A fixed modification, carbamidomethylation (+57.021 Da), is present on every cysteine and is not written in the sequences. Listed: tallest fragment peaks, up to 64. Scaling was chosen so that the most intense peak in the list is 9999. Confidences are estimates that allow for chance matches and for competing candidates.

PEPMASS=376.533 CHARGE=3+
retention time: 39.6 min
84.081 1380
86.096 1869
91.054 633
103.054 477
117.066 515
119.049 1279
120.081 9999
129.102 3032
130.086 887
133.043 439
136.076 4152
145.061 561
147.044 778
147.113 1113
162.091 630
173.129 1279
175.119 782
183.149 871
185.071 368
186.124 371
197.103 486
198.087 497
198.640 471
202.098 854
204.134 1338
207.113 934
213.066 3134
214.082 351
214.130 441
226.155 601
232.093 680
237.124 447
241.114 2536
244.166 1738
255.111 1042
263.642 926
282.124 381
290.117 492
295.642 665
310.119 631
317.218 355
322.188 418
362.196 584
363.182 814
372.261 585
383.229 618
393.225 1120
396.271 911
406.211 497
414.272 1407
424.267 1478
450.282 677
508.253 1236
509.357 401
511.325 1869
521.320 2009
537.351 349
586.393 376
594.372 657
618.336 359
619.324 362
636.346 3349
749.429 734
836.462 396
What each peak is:
immonium F 120.081
y5 636.346
y1-H2O 129.102
y4 521.320
immonium L/I 86.096
immonium K-NH3 84.081
y1 147.113
a2 207.113
y1-NH3 130.086
y6 749.429
int SGS 232.093
y3 450.282
y7 836.462
y5-NH3 619.324
y5-H2O 618.336
int SGS-H2O 214.082
Candidate: FSGSLDAFRK
ID confidence: high
Elemental formula: C51H78N14O15
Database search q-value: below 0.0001

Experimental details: Sample origin: Lathyrus oleraceus. Conditions of this sample: material: chloroplast membrane fraction; extract: sucrose gradient membrane fraction, in-gel tryptic digest. Digestion: trypsin. What were the spectra measured on? Orbitrap Eclipse.